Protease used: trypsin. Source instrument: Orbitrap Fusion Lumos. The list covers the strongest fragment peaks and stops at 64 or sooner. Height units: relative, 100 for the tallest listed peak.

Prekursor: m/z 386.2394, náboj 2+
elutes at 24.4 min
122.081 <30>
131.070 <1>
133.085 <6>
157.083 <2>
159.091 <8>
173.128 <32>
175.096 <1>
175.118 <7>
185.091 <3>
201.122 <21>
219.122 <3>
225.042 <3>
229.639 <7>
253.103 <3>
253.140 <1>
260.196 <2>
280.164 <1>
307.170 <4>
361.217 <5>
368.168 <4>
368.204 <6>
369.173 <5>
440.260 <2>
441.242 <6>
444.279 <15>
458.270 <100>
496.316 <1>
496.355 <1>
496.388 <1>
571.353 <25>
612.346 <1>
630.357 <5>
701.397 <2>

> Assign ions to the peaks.
458.270 is y4, 173.128 is a2, 571.353 is y5, 201.122 is b2, 175.118 is y1, 229.639 is y4++, 441.242 is y4-NH3, 361.217 is y3, 185.091 is internal-PS, 440.260 is y4-H2O

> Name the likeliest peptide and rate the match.
SLIPSVR (confidence 98%)

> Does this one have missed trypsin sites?
Missed cleavages: none.